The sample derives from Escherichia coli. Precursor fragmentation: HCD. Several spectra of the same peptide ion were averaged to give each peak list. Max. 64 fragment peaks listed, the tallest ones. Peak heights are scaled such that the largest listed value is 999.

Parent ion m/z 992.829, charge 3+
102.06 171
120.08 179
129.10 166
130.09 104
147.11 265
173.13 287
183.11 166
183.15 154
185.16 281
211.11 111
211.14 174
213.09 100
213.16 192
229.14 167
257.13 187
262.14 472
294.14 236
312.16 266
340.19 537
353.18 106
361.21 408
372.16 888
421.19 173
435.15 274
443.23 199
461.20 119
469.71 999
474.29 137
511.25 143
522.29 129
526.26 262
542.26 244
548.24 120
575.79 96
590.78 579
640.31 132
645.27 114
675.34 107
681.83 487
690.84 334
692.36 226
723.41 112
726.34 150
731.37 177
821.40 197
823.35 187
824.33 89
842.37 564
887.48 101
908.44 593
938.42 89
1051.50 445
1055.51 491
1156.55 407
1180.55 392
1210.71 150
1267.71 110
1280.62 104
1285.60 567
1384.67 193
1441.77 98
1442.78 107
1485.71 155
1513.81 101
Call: IVPPSASATNDPLEVTVETFSEW(diox)IVDK (99%)
Calculated mass: 2975.4652 Da; Explained intensity: 43%; Protein match: Mannitol-1-phosphate 5-dehydrogenase (mtlD, P09424); Residues: 160-186; Order not fixed by the main ion series: I1-V2, P3-A8, T9-V15
Identified fragments: 908.44: y7; 1285.60: y10; 340.19: internal PLE; 1055.51: y8; 262.14: y2; 361.21: y3; 1156.55: y9; 185.16: a2; 435.15: internal SEW(diox); 147.11: y1; 692.36: y5; 821.40: y6; 1384.67: y11; 213.16: b2; 120.08: F immonium; 102.06: E immonium; 229.14: y4-NH3^2+; 129.10: y1-H2O; 1485.71: y12; 511.25: internal PPSASA; 474.29: y4; 548.24: internal SEW(diox)I; 461.20: internal EW(diox)I; 723.41: b8; 675.34: y5-NH3; 353.18: internal PPSA; 130.09: y1-NH3